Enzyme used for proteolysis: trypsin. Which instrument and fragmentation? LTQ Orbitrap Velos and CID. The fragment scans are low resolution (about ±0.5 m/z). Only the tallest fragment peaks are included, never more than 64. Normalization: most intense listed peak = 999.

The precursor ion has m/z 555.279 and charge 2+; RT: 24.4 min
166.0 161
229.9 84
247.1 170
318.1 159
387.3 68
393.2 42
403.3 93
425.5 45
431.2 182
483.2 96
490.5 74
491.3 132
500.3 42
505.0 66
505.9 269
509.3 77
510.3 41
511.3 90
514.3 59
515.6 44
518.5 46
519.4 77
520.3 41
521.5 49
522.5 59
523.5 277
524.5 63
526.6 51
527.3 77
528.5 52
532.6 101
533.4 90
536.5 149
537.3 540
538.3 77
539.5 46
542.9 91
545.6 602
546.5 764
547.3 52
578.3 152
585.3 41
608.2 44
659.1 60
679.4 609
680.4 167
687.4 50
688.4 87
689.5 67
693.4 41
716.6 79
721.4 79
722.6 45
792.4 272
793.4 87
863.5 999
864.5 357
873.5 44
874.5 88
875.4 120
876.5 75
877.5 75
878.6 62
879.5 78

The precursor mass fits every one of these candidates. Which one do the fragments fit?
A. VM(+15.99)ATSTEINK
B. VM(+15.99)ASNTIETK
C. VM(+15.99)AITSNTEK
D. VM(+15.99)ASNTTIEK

Final answer: C, VM(+15.99)AITSNTEK. Matched b and y ions stand at 5 for A, 7 for B, 10 for C and 8 for D.

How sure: 0.99
Labelled peaks: b2 247.1 | b3 318.1 | a4 403.3 | b4 431.2 | y4 491.3 | y9++ 505.9 | b5-H2O 514.3 | prec-H2O++ 546.5 | y5 578.3 | y6 679.4 | y6 isotope 680.4 | y7 792.4 | y7 isotope 793.4 | y8 863.5 | y8 isotope 864.5